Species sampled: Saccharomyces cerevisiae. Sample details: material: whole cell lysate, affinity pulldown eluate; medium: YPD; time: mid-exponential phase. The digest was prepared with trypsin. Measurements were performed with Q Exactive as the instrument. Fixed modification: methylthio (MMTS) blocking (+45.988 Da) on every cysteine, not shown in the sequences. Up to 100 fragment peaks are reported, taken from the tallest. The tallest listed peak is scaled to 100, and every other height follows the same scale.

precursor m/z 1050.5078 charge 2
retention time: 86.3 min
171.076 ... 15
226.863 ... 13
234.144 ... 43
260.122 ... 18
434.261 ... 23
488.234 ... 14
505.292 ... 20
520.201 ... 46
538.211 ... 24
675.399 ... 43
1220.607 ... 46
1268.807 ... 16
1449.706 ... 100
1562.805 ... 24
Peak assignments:
  234.144 y2 +SK
  434.261 y4 +TV
  505.292 y5 +A
  675.399 y7 +GL
  1220.607 y12
  1449.706 y14 +TQ
  1562.805 y15 +I
  538.211 b5
  520.201 b5-H2O
  260.122 internal TSA
Call: YDTSAITQNSNTEGLATVSK
P(correct): 0.90
Modified residues: none | Formula: C87H142N24O36 | Precursor mass error: -0.4 ppm | Share of listed intensity explained: 87% | Backbone bonds with an ion: 7 of 19 | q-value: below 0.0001 | Protein match: Myosin-4 (MYO4, P32492) | Protein's organism: Saccharomyces cerevisiae | Measured neutral mass: 2099.001 Da | Stretches of unproven order: Y1-A5, T7-Q8, N9-E13, G14-L15, T17-V18, S19-K20